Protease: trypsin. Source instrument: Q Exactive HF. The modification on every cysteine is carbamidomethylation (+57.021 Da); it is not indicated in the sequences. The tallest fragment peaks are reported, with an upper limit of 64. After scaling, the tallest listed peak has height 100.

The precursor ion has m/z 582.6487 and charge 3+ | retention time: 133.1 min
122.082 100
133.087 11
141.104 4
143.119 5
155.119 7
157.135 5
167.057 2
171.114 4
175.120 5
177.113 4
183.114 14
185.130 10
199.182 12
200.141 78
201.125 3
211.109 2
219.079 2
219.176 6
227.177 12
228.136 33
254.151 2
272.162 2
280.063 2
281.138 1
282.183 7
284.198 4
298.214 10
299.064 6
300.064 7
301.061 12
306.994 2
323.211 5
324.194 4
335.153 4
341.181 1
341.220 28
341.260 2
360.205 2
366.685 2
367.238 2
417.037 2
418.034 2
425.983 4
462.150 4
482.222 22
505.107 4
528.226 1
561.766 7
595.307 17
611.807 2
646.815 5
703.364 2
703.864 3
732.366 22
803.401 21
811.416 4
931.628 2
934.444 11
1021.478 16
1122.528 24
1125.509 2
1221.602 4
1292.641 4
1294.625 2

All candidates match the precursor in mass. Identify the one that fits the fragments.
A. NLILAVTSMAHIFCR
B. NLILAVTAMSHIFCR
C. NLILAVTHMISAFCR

Option A: NLILAVTSMAHIFCR.

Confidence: 99%
Annotation:
175.120	y1+
335.153	y2+
482.222	y3+
595.307	y4+
732.366	y5+
366.685	y5++
803.401	y6+
934.444	y7+
1021.478	y8+
1122.528	y9+
561.766	y9++
1221.602	y10+
1292.641	y11+
646.815	y11++
703.364	y12++
228.136	b2+
341.220	b3+
211.109	b2-NH3+
323.211	b3-H2O+
324.194	b3-NH3+
200.141	a2+
143.119	internal AV-CO
157.135	internal LA-CO
171.114	internal AV
183.114	internal VT-H2O
185.130	internal LA
199.182	internal LI-CO
201.125	internal VT
227.177	internal LI
254.151	internal AVT-H2O
272.162	internal AVT
284.198	internal LAV
298.214	internal ILA
703.864	y12++ isotope